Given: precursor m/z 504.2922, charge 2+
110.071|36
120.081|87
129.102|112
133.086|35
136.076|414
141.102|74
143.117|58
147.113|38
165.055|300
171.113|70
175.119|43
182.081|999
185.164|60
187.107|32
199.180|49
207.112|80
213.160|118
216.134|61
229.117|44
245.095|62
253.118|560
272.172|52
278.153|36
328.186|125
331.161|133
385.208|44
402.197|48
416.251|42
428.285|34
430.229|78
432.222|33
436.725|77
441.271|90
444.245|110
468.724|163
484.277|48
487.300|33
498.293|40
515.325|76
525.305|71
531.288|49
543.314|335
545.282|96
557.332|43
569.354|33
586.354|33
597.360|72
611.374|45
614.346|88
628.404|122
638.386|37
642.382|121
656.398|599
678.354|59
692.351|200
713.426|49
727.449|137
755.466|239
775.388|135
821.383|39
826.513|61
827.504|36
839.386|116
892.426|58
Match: SKDIVLVAY (near certain)
Elemental formula: C47H78N10O14; Calculated monoisotopic mass: 1006.5699 Da; Precursor mass error: -0.0 ppm; Residues whose order the peaks leave open: S1-K2
Fragment matches:
110.071|36 "?"
120.081|87 "?"
129.102|112 "?"
133.086|35 "?"
136.076|414 "imm Y"
141.102|74 "?"
143.117|58 "internal VA-CO"
147.113|38 "?"
165.055|300 "?"
171.113|70 "internal VA"
175.119|43 "?"
182.081|999 "y1"
185.164|60 "internal IV-CO"
187.107|32 "?"
199.180|49 "?"
207.112|80 "?"
213.160|118 "internal IV"
216.134|61 "b2"
229.117|44 "internal DI"
245.095|62 "?"
253.118|560 "y2"
272.172|52 "?"
278.153|36 "?"
328.186|125 "internal DIV"
331.161|133 "b3"
385.208|44 "?"
402.197|48 "?"
416.251|42 "a4"
428.285|34 "?"
430.229|78 "?"
432.222|33 "?"
436.725|77 "?"
441.271|90 "internal DIVL"
444.245|110 "b4"
468.724|163 "?"
484.277|48 "?"
487.300|33 "?"
498.293|40 "?"
515.325|76 "?"
525.305|71 "b5-H2O"
531.288|49 "?"
543.314|335 "b5"
545.282|96 "?"
557.332|43 "?"
569.354|33 "?"
586.354|33 "?"
597.360|72 "?"
611.374|45 "?"
614.346|88 "?"
628.404|122 "a6"
638.386|37 "b6-H2O"
642.382|121 "?"
656.398|599 "b6"
678.354|59 "?"
692.351|200 "?"
713.426|49 "?"
727.449|137 "?"
755.466|239 "b7"
775.388|135 "?"
821.383|39 "?"
826.513|61 "?"
827.504|36 "?"
839.386|116 "?"
892.426|58 "?"

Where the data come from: The sample is from Mus musculus. Experimental condition: material: liver tissue; health: tumour-adjacent tissue. Proteins were cut into peptides with trypsin. Spectra were acquired by HCD fragmentation; the instrument was Orbitrap Fusion.